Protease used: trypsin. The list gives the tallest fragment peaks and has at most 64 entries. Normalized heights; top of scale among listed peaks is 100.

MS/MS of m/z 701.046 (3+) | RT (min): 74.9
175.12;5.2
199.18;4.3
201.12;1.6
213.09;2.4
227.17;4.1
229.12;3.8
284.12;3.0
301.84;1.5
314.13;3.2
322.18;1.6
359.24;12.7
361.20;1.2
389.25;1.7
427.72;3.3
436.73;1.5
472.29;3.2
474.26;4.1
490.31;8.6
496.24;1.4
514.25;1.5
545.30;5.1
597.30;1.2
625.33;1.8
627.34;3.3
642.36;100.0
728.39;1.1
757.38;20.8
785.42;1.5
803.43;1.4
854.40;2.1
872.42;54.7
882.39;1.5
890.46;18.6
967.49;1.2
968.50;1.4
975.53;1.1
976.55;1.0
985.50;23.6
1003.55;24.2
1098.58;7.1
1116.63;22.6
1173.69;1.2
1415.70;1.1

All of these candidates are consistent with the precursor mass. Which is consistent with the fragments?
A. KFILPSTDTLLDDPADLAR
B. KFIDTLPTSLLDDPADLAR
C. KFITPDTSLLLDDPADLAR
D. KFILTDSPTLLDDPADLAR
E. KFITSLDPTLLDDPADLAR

KFITPDTSLLLDDPADLAR, listed as C. Tally of matched b and y ions: 13 for A, 12 for B, 15 for C, 12 for D and 13 for E.

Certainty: 0.99
Peak identities:
175.12	y1
199.18	int. LL-CO
201.12	int. SL
213.09	int. PD
227.17	int. LL
229.12	int. LD
284.12	int. DPA
314.13	int. TPD
359.24	y3
389.25	b3
436.73	b8-H2O(2+)
472.29	b4-H2O
474.26	y4
490.31	b4
514.25	int. PDTSL
545.30	y5
625.33	y6-NH3
627.34	int. PDTSLL
642.36	y6
757.38	y7
785.42	b7-H2O
803.43	b7
854.40	y8-H2O
872.42	y8
890.46	b8
967.49	y9-H2O
985.50	y9
1003.55	b9
1098.58	y10
1116.63	b10